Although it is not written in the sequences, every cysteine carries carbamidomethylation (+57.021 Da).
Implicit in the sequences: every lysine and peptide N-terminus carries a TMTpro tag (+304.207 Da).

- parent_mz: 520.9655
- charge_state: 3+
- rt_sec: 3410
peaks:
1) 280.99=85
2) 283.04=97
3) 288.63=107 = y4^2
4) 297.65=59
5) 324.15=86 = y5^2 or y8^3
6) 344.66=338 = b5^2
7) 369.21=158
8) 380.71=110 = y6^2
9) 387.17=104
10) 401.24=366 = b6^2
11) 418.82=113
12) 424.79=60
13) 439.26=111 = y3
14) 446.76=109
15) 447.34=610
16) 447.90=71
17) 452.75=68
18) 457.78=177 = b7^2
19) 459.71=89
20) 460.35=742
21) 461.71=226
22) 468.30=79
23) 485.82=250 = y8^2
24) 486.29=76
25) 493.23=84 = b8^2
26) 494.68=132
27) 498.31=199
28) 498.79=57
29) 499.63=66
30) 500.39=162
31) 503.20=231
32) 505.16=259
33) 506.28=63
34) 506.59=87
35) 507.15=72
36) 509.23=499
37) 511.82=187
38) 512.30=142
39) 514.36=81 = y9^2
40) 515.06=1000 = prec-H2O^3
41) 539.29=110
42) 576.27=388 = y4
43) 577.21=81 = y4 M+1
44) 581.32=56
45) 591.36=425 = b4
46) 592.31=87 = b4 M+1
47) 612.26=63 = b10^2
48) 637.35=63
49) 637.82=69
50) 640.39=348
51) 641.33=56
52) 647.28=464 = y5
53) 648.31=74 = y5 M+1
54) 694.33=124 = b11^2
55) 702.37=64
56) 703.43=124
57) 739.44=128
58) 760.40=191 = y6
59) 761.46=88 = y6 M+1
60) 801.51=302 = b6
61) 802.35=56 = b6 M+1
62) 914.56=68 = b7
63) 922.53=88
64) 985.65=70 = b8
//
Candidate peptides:
* TGAGPLLAHTYR | 0.99
Modifications: only the fixed ones
Molecular formula: C64[13C]7H114N18[15N]2O19
Calculated mass: 1559.8745 Da
Precursor error: +0.1 ppm
Bonds covered: 9 of 11
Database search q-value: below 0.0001
Organism: Streptomyces formicae
Precursor neutral mass: 1559.875 Da
Residues the ladder does not order: T1-A3

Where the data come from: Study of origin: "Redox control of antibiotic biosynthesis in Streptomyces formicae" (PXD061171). This one is from Streptomyces formicae. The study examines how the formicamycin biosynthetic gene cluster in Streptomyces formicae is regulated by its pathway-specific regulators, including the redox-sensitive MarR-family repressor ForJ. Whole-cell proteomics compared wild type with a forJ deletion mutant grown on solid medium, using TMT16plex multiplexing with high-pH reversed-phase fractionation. Recorded for this sample: material: whole-cell biomass; medium: SFM agar; time: 5 days growth. Digest: trypsin. Recorded with CID fragmentation (instrument: Orbitrap Eclipse). Fragment m/z values are accurate only to about 0.5.